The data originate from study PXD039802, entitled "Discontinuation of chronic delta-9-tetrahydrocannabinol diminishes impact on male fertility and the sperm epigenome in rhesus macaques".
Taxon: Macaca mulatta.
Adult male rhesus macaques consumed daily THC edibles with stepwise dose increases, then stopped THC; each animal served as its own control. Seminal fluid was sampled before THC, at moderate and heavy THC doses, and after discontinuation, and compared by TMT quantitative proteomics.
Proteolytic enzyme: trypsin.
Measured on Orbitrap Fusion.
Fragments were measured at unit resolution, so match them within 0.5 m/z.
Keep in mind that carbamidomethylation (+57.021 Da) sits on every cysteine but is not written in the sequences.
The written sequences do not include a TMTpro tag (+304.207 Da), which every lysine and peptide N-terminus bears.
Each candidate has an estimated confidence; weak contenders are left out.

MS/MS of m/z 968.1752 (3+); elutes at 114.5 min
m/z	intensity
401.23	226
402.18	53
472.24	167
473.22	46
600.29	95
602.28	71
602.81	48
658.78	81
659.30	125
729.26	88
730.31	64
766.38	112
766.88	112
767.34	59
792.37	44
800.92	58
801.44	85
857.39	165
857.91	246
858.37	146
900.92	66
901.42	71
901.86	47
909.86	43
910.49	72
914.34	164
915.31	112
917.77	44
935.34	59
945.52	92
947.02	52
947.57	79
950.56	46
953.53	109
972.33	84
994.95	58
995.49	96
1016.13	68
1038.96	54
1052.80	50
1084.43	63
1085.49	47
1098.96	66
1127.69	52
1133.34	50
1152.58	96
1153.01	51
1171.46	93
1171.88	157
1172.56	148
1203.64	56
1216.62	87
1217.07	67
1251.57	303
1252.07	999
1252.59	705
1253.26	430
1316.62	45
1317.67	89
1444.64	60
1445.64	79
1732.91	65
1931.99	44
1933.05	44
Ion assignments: 401.23 -> y3 +PER | 472.24 -> y4 +A | 600.29 -> y5 +Q | 729.26 -> y6 +E | 857.39 -> y7 +Q | 914.34 -> y8 +G | 1084.43 -> y10 +LG | 1171.46 -> y11 +S | 1203.64 -> b8 | 1316.62 -> b9 +L | 658.78 -> b9++ | 1444.64 -> b10 +Q | 766.38 -> b11++ +S | 1931.99 -> b15 | 995.49 -> b16++ +G | 1152.58 -> b19++ +GQE | 1216.62 -> b20++ +Q | 1252.07 -> b21++ +A | 953.53 -> y9-H2O | 800.92 -> b12-H2O++ | 900.92 -> b14-H2O++ | 857.91 -> b13-H2O++ or b13-NH3++ | 402.18 -> y3 isotope | 473.22 -> y4 isotope | 915.31 -> y8 isotope | 1933.05 -> b15 isotope
Assignment: LSNNVEELLQSSLSLGGQEQAPER
How sure: 99%
Molecular formula: C116[13C]7H205N33[15N]2O45
Calculated mass: 2901.5004 Da
Precursor mass error: +1.1 ppm
Explained intensity: 47%
Backbone bonds with an ion: 13 of 23
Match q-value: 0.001
Source protein: Acrosin-binding protein (EGK_03281, A0A8J8Y1G7)
Organism: Macaca mulatta
Measured neutral mass: 2901.504 Da